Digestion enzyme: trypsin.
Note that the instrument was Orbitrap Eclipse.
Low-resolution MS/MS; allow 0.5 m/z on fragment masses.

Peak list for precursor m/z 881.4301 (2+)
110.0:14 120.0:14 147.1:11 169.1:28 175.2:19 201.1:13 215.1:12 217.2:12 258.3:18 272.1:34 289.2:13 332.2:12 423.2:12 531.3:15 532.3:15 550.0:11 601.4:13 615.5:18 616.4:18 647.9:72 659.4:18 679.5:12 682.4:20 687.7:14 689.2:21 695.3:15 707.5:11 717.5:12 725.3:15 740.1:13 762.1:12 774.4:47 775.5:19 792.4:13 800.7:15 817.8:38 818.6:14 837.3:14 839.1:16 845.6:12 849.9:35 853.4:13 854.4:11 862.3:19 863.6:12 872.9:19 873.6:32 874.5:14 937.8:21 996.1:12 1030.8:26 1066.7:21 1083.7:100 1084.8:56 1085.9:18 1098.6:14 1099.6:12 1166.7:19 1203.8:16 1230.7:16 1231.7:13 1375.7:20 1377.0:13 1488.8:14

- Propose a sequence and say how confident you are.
  AEALM[Oxidation]M[Oxidation]PLVDQLENR (confident)

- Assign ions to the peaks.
  y9+ 1083.7
y9+ iso1 1084.8
y6+ 774.4
b3+ 272.1
y7+ 873.6
y6+ iso1 775.5
y1+ 175.2
y5+ 659.4
y10+ 1230.7
b5+ 532.3
y4+ 531.3
y7+ iso1 874.5
y2+ 289.2
b2+ 201.1
b6+ 679.5

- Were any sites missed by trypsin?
  Missed sites: 0.